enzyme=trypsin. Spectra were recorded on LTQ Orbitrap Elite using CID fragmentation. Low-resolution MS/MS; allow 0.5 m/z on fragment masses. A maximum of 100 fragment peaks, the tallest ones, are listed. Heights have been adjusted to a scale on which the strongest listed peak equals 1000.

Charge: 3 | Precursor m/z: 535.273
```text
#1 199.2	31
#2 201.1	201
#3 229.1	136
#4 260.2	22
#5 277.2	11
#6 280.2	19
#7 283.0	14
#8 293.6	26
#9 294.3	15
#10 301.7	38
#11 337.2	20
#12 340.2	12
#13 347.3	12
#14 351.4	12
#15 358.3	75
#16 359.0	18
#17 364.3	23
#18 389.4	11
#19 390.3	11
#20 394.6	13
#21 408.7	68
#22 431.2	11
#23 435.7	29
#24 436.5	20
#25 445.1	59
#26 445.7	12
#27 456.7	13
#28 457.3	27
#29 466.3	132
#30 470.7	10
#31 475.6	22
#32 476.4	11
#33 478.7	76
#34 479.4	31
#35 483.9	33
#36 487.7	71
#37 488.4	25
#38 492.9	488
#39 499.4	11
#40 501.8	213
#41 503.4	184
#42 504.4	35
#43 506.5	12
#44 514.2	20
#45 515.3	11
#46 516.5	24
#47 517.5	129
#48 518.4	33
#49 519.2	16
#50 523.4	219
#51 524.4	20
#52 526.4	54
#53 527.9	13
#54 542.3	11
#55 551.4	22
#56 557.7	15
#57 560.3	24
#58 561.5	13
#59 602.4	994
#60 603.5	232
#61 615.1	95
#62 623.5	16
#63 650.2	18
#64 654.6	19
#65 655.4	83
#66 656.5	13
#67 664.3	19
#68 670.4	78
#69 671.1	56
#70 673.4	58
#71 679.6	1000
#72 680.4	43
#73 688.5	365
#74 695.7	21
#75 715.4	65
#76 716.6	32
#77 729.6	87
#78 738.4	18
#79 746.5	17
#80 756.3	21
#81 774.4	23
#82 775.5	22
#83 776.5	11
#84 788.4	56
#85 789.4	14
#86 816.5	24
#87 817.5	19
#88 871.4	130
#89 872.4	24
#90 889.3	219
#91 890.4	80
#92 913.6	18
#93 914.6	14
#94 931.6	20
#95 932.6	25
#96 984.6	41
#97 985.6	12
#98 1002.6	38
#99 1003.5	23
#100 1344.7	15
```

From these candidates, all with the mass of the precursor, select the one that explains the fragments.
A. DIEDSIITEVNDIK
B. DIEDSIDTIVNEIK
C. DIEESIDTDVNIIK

B
Matches among the b and y ions: 12 for A, 20 for B and 10 for C.

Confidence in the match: confident, 99%
Fragment assignments: 679.6: y12-H2O++, 602.4: y5, 492.9: b9-H2O++, 688.5: y12++, 603.5: y5 isotope, 889.3: b8, 501.8: b9++, 201.1: a2, 503.4: y4, 229.1: b2, 466.3: y8++, 871.4: b8-H2O, 615.1: y11-H2O++, 729.6: b13++, 655.4: b6-H2O, 890.4: b8 isotope, 408.7: y7++, 715.4: y6, 673.4: b6, 788.4: b7, 301.7: y5++, 1002.6: b9, 504.4: y4 isotope, 716.6: y6 isotope, 816.5: y7, 872.4: b8-H2O isotope, 560.3: b5, 1003.5: b9 isotope, 551.4: b10++, 260.2: y2, 931.6: y8, 789.4: b7 isotope, 656.5: b6-H2O isotope